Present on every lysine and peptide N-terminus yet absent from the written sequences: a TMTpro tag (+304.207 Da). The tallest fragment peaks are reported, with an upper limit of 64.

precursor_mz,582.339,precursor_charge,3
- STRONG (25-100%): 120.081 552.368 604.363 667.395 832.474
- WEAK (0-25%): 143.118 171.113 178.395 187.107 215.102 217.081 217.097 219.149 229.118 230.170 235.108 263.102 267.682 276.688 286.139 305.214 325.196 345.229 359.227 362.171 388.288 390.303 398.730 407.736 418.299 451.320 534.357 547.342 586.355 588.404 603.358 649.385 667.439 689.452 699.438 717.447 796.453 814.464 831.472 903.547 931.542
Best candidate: LEGIDVFDTK (prob. 0.99)
Molecular formula: C67[13C]14H131N13[15N]4O24
Share of listed intensity explained: 92%
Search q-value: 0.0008
Species: Saccharomyces cerevisiae
Observed mass: 1743.995 Da
Assigned peaks: [(451.32, "y1+ +K"), (552.37, "y2+ +T"), (276.69, "y2++"), (667.40, "y3+ +D"), (814.46, "y4+ +F"), (407.74, "y4++"), (418.30, "b1+ +L"), (547.34, "b2+ +E"), (604.36, "b3+ +G"), (717.45, "b4+ +I"), (832.47, "b5+ +D"), (931.54, "b6+ +V"), (534.36, "y2-H2O+"), (267.68, "y2-H2O++"), (649.39, "y3-H2O+"), (325.20, "y3-H2O++"), (796.45, "y4-H2O+"), (398.73, "y4-H2O++"), (586.36, "b3-H2O+"), (699.44, "b4-H2O+"), (390.30, "a1+"), (689.45, "a4+"), (903.55, "a6+"), (143.12, "int GI-CO"), (171.11, "int GI"), (187.11, "int DV-CO"), (215.10, "int DV"), (217.08, "int DT"), (229.12, "int ID"), (235.11, "int FD-CO"), (263.10, "int FD"), (286.14, "int GID"), (362.17, "int DVF"), (120.08, "F immonium"), (305.21, "tag ion")]

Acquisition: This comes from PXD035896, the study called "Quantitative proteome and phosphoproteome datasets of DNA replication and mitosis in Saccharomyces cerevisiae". The sample comes from Saccharomyces cerevisiae. Conditions of this sample: strain: W303; material: cells; genotype: wild type; medium: YEPD (yeast extract, peptone, glucose); method: TMT isobaric labelling. Proteins were digested with trypsin. The spectra were recorded with HCD fragmentation.